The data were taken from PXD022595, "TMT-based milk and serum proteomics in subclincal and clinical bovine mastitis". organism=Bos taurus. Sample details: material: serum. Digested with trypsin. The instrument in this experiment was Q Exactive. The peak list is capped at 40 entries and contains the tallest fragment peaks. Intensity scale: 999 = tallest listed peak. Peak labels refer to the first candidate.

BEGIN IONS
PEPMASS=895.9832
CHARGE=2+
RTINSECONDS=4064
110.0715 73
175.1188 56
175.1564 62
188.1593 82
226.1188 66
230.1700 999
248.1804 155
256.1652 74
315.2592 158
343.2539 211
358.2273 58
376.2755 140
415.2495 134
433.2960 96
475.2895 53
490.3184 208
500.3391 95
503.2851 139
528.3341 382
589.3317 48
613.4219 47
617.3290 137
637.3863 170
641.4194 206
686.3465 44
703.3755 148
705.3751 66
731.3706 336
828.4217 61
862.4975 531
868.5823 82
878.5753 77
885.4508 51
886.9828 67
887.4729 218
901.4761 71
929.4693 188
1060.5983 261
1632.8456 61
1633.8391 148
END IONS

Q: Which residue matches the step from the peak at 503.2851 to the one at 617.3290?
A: Delta = 114.0439; match: asparagine (N) (residue mass 114.0429).

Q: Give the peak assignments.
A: y1 (376.2755); y2 (433.2960); y3 (490.3184); y4 (637.3863); y6 (862.4975); y8 (1060.5983); b1 (343.2539); b2 (503.2851); b3 (617.3290); b4 (731.3706); b5 (828.4217); b6 (929.4693); a1 (315.2592); a2 (475.2895); a3 (589.3317); a4 (703.3755); a6 (901.4761); p-18^2+ (886.9828); p-17^2+ (887.4729); internal PQ (226.1188); cleaved tag (230.1700)

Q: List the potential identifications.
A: (+229.16)-LC(+57.02)NNPTPQFGGK(+229.16) 99%

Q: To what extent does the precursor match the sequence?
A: The error is -1.8 ppm relative to the theoretical m/z of 895.9848.

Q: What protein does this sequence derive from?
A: Thrombospondin-1 (THBS1, A0A3Q1MQV3), residues 518 to 529.

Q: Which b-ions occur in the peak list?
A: b1, b2, b3, b4, b5 and b6.

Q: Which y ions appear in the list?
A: y1, y2, y3, y4, y6 and y8.